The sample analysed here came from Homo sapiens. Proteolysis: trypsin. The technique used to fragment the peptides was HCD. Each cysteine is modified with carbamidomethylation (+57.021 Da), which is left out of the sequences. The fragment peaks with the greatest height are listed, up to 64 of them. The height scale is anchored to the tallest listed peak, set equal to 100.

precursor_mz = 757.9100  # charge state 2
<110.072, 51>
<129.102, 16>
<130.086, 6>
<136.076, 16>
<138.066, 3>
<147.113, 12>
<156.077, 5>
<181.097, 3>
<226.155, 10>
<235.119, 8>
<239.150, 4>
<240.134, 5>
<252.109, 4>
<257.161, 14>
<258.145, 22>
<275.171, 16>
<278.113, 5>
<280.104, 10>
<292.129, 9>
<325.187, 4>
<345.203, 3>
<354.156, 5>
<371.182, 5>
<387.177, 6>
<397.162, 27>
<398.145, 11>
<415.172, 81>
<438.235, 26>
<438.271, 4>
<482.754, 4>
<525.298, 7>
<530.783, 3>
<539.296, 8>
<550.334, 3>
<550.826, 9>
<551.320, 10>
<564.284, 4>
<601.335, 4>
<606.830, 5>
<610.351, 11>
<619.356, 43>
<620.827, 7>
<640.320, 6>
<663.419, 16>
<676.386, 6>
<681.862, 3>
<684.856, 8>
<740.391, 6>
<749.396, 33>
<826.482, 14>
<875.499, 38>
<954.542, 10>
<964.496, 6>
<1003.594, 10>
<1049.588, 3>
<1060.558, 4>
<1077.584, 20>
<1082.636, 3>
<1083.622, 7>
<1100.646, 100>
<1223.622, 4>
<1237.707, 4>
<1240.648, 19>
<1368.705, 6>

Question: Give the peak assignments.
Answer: 110.072: Imm-H; 129.102: y1-H2O; 130.086: y1-NH3; 136.076: Imm-Y; 147.113: y1; 226.155: int PK; 235.119: int HP; 252.109: int NH; 257.161: y2-H2O; 258.145: y2-NH3; 275.171: y2; 278.113: b2; 292.129: int YQ; 325.187: int PNL; 387.177: a3; 397.162: b3-H2O; 398.145: b3-NH3; 415.172: b3; 438.235: y3; 438.271: int PNLL; 482.754: b8++; 530.783: b9-NH3++; 539.296: b9++; 550.334: int PKPNL; 550.826: y9++; 551.320: y4; 601.335: int PNLLY; 619.356: y10++; 620.827: b10++; 640.320: b5; 663.419: int PKPNLL; 684.856: b11++; 749.396: parent-NH3++; 875.499: y7; 964.496: b8; 1003.594: y8; 1049.588: a9; 1060.558: b9-NH3; 1077.584: b9; 1083.622: y9-NH3; 1100.646: y9; 1223.622: b10-NH3; 1237.707: y10; 1240.648: b10; 1368.705: b11

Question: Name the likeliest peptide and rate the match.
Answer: YNHPKPNLLYQK [99%]

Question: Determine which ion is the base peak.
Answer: You are looking at y9 at m/z 1100.646, which corresponds to the last 9 residues (PKPNLLYQK), charge 1+.

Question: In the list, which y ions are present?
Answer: y1, y2, y3, y4, y7, y8, y9 and y10.

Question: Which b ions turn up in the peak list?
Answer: b2, b3, b5, b8, b9, b10 and b11.

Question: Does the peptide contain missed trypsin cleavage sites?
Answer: No missed sites.